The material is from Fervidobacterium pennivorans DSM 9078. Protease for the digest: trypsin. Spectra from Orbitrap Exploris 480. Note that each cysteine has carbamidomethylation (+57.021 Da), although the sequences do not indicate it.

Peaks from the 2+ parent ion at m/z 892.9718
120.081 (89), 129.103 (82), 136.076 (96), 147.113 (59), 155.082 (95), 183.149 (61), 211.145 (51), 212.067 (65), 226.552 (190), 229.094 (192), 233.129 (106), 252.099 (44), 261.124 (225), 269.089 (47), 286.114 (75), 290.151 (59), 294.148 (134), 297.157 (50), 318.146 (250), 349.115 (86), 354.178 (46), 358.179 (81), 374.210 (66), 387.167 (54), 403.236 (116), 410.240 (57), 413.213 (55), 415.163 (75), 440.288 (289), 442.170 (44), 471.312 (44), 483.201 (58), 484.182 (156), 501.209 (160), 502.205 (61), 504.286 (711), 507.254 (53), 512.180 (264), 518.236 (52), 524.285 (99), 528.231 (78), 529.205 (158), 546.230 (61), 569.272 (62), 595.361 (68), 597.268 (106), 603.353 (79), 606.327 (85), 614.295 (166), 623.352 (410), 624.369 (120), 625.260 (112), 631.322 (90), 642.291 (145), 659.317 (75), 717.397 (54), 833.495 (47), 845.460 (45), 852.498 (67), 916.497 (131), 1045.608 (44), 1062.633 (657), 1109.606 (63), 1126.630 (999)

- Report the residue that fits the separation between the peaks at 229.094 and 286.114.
  The gap is 57.020, which matches glycine (G), residue mass 57.021.

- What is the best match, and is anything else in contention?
  NNGPYIPIAQNVPIM[+15.9949]K
Confidence: near certain

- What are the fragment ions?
  y1 +K (147.113), y2 +M[+15.9949] (294.148), y4 +PI (504.286), y5 +V (603.353), y6 +N (717.397), y7 +Q (845.460), y8 +A (916.497), y10 +PI (1126.630), b2 +NN (229.094), b3 +G (286.114), b5 +PY (546.230), b6 +I (659.317), y1-H2O (129.103), y4-CH4SO (440.288), y8-CH4SO (852.498), y10-CH4SO (1062.633), y10-NH3 (1109.606), b2-NH3 (212.067), b3-NH3 (269.089), b5-NH3 (529.205), b6-NH3 (642.291), a5 (518.236), a6 (631.322), internal GPY (318.146), internal PIM[+15.9949] (358.179), internal PYI (374.210), internal PIAQ (410.240), internal AQNV (413.213), internal PIAQN (524.285), internal PIAQNV (623.352), immonium Y (136.076)

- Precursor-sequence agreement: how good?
  The m/z calculates to 892.9718, so the error is 0.0 ppm.

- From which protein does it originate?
  Indolepyruvate oxidoreductase subunit IorA (Ferpe_0303, H9UAA1), residues 205 to 220.

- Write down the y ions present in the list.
  y1, y2, y4, y5, y6, y7, y8 and y10.

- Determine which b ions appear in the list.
  b2, b3, b5 and b6.